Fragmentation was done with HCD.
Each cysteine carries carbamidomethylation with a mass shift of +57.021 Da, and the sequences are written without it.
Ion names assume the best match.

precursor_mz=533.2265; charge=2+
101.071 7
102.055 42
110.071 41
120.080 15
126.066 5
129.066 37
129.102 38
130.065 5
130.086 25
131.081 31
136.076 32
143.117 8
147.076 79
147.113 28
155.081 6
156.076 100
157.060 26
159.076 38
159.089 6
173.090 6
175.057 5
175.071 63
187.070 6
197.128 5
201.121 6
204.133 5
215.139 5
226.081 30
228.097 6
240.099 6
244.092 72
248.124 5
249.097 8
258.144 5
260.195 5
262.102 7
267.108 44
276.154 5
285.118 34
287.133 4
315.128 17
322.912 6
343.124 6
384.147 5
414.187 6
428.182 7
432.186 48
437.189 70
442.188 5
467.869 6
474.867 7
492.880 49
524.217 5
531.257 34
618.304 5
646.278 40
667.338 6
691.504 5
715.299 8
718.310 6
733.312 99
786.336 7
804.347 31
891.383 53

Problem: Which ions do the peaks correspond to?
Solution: 156.076 y1 | 285.118 y2 | 432.186 y3 | 531.257 y4 | 646.278 y5 | 733.312 y6 | 804.347 y7 | 891.383 y8 | 175.071 b2 | 262.102 b3 | 267.108 y2-H2O | 715.299 y6-H2O | 786.336 y7-H2O | 437.189 y8-H2O^2 | 157.060 b2-H2O | 244.092 b3-H2O | 315.128 b4-H2O | 147.076 a2 | 524.217 prec-H2O^2 | 131.081 int SA-CO | 159.076 int SA | 102.055 imm(E) | 110.071 imm(H) | 120.080 imm(F)

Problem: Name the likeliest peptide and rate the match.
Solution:
- SSSASDVFEH, high

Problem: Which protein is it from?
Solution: Caspase-10 (CASP10, Q92851), residues 55 to 64.

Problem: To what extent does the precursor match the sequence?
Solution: Calc. m/z 533.2278, error -2.5 ppm.

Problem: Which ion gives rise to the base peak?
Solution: Peak at m/z 156.076, assigned y1: the last residue (H), charge 1+.

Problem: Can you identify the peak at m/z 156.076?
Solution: The ion at m/z 156.076 is y1, corresponding to the last residue (H), charge 1+.